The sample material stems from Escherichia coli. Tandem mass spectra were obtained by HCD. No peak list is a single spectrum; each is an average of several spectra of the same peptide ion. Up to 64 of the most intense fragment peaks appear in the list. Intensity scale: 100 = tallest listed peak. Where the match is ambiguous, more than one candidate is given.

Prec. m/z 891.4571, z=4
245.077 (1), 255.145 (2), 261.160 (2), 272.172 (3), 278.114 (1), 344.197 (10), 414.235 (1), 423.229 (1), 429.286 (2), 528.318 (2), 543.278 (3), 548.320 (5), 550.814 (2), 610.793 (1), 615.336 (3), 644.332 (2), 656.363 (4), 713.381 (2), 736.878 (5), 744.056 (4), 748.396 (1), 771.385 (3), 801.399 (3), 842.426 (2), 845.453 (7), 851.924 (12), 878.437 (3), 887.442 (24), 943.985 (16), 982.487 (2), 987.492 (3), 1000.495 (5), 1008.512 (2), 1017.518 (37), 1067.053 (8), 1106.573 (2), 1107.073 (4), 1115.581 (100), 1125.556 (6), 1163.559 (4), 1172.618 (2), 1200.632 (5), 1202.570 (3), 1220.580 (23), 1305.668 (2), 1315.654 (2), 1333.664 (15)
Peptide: GKLDEIDATGYGIPVFIATENEERVPAEYLPR
Probability correct: 99%
Alternatives: nothing close
Mods: none
Cleavages seen: 22 of 31
Peak assignments:
245.08 → int. DE
255.15 → y2-NH3
261.16 → int. FI
272.17 → y2
278.11 → int. GYG
344.20 → int. PVF
414.24 → b4
423.23 → y7²⁺
528.32 → int. PVFIA
543.28 → b5
548.32 → y4
550.81 → y9²⁺
610.79 → b12²⁺
615.34 → y10²⁺
656.36 → b6
736.88 → y12²⁺
744.06 → y19³⁺
748.40 → y6
771.39 → b7
801.40 → y13²⁺
842.43 → b8
845.45 → y7
851.92 → y14²⁺
878.44 → y15-H2O²⁺
887.44 → y15²⁺
943.99 → y16²⁺
982.49 → b10-H2O
1000.50 → b10
1008.51 → y17-H2O²⁺
1017.52 → y17²⁺
1067.05 → y18²⁺
1106.57 → y19-H2O²⁺
1107.07 → y19-NH3²⁺
1115.58 → y19²⁺
1163.56 → b11
1200.63 → y21²⁺
1202.57 → b12-H2O
1220.58 → b12
1305.67 → a13
1315.65 → b13-H2O
1333.66 → b13